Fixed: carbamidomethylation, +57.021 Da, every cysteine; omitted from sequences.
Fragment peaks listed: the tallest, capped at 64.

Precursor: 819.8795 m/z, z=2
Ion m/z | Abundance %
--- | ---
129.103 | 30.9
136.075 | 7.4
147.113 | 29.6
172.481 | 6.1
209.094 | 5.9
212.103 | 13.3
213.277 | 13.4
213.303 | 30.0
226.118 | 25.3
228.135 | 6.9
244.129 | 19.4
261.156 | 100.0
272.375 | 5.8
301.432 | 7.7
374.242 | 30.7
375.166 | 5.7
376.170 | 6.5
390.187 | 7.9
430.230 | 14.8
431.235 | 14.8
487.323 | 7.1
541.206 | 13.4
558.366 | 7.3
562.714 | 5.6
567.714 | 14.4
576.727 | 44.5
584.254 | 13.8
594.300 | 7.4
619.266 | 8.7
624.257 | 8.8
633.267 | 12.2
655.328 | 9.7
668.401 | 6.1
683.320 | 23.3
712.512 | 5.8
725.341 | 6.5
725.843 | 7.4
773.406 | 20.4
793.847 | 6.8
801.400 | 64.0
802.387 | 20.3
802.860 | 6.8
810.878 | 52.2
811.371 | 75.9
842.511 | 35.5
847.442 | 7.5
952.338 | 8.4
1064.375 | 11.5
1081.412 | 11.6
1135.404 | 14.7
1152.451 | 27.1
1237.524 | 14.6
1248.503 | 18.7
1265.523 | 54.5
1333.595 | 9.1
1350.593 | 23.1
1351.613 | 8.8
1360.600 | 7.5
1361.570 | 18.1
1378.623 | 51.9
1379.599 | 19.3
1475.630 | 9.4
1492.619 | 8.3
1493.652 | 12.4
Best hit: QNYDRDCEALINK (near certain)
Modifications: only the fixed ones; Molecular formula: C67H107N21O25S; Mass error: -1.4 ppm; Matched intensity: 61%; Organism: Danio rerio; Observed mass: 1637.744 Da
Matched peaks:
129.10  y1-H2O
136.08  Y immonium
147.11  y1
228.14  internal IN
244.13  y2-NH3
261.16  y2
374.24  y3
487.32  y4
541.21  b8²⁺
558.37  y5
567.71  b9-H2O²⁺
576.73  b9²⁺
624.26  b10-H2O²⁺
633.27  b10²⁺
810.88  parent-H2O²⁺
811.37  parent-NH3²⁺
847.44  y7
1064.38  b8-NH3
1081.41  b8
1135.40  b9-NH3
1152.45  b9
1248.50  b10-NH3
1265.52  b10
1360.60  b11-H2O
1361.57  b11-NH3
1378.62  b11
1379.60  y11-NH3
1475.63  b12-NH3
1492.62  b12
1493.65  y12-NH3

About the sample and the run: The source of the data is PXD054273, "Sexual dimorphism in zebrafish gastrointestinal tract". The material is from Danio rerio. Sample details: material: gastrointestinal tract. The sample was digested using trypsin. Setup: Q Exactive HF, HCD.